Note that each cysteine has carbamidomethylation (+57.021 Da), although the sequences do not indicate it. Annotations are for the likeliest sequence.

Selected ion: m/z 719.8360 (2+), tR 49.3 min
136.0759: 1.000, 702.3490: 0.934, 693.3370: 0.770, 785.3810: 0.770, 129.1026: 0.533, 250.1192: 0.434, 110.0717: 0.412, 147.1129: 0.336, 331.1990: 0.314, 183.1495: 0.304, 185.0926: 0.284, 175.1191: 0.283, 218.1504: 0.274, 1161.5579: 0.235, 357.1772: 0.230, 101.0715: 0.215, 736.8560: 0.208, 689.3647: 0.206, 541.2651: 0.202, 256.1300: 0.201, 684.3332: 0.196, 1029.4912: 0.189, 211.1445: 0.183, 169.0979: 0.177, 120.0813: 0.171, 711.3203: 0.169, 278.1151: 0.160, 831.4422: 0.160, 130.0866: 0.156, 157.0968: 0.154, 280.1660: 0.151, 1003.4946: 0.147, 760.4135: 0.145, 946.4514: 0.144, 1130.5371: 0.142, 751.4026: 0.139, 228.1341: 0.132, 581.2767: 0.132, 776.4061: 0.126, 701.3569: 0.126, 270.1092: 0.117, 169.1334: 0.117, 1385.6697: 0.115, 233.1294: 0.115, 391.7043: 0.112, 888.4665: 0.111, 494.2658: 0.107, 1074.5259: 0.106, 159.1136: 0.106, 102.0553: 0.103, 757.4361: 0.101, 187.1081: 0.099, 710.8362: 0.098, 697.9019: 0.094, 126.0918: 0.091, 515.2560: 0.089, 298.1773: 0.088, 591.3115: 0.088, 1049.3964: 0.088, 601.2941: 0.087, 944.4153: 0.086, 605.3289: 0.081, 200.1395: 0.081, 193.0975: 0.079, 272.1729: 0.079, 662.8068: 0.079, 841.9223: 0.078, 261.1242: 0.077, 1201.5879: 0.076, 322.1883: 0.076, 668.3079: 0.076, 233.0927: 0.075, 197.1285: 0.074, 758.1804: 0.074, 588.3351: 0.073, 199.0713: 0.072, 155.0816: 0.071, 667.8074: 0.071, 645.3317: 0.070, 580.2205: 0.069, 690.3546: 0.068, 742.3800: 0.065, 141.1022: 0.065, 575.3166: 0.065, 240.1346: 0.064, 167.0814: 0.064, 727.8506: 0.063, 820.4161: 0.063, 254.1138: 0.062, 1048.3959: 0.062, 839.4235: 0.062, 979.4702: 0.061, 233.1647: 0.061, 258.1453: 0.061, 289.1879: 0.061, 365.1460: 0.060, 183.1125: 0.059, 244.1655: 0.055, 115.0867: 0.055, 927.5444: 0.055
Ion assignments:
- 101.07: Q immonium
- 102.06: E immonium
- 110.07: H immonium
- 129.10: y1-H2O
- 130.09: y1-NH3
- 136.08: Y immonium
- 147.11: y1
- 200.14: y2-H2O
- 218.15: y2
- 250.12: a2
- 278.12: b2
- 365.15: b3
- 581.28: y10²⁺
- 588.34: y5
- 662.81: y11²⁺
- 710.84: precursor-H2O²⁺
- 711.32: precursor-NH3²⁺
- 751.40: y6
- 888.47: y7
- 1003.49: y8
- 1074.53: y9
- 1161.56: y10
Top hit: NYSADHYLQEAK (0.99)
Modifications: none
Chemical formula: C63H91N17O22
Monoisotopic mass: 1437.6525 Da
Share of listed intensity explained: 32%
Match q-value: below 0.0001
Protein: AF4/FMR2 family member 4 (AFF4, Q9UHB7)
Residues: 912-923
Organism: Homo sapiens
Order taken from the database: L8-E10

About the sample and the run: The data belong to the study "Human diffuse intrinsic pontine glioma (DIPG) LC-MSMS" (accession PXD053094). Species: Homo sapiens. The sample: material: anti-Flag immunoprecipitate from whole-cell lysate; extract: Flag affinity pull-down, SDS-PAGE gel bands. Cleavage enzyme: trypsin. Mass spectrometer Q Exactive HF, fragmentation HCD.